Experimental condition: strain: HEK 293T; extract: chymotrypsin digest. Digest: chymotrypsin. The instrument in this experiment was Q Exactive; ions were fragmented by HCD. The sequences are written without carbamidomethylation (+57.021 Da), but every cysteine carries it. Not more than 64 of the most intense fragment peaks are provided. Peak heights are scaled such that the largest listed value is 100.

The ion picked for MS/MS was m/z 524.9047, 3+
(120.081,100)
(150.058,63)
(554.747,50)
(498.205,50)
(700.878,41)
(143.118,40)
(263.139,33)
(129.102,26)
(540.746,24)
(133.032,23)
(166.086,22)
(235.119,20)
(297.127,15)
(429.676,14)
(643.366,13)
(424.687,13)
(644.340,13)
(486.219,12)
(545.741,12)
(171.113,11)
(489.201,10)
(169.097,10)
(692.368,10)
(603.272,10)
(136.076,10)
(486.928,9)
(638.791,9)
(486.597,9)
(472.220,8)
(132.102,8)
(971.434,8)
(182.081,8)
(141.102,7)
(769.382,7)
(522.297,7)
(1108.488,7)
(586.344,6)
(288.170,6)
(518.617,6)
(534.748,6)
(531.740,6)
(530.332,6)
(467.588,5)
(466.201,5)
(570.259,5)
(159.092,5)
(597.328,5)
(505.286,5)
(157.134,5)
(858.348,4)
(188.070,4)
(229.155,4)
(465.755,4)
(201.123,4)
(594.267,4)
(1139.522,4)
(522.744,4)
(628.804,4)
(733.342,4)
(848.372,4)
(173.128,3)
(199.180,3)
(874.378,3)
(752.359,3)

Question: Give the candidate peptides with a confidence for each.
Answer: {"HPPTYHDM(+15.99)LPAFM": "99%"}

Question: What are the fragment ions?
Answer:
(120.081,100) Imm-F
(150.058,63) y1
(554.747,50) b9++
(498.205,50) b8++
(700.878,41) unassigned
(143.118,40) unassigned
(263.139,33) unassigned
(129.102,26) unassigned
(540.746,24) unassigned
(133.032,23) unassigned
(166.086,22) unassigned
(235.119,20) b2
(297.127,15) y2
(429.676,14) unassigned
(643.366,13) unassigned
(424.687,13) b7++
(644.340,13) unassigned
(486.219,12) unassigned
(545.741,12) b9-H2O++
(171.113,11) unassigned
(489.201,10) b8-H2O++
(169.097,10) internal PA
(692.368,10) unassigned
(603.272,10) b10++
(136.076,10) Imm-Y
(486.928,9) unassigned
(638.791,9) b11++
(486.597,9) unassigned
(472.220,8) unassigned
(132.102,8) unassigned
(971.434,8) unassigned
(182.081,8) unassigned
(141.102,7) internal PA-CO
(769.382,7) unassigned
(522.297,7) unassigned
(1108.488,7) b9
(586.344,6) unassigned
(288.170,6) unassigned
(518.617,6) unassigned
(534.748,6) unassigned
(531.740,6) unassigned
(530.332,6) unassigned
(467.588,5) unassigned
(466.201,5) unassigned
(570.259,5) unassigned
(159.092,5) unassigned
(597.328,5) unassigned
(505.286,5) unassigned
(157.134,5) unassigned
(858.348,4) unassigned
(188.070,4) unassigned
(229.155,4) unassigned
(465.755,4) unassigned
(201.123,4) unassigned
(594.267,4) b10-H2O++
(1139.522,4) unassigned
(522.744,4) unassigned
(628.804,4) unassigned
(733.342,4) b6
(848.372,4) b7
(173.128,3) unassigned
(199.180,3) unassigned
(874.378,3) unassigned
(752.359,3) unassigned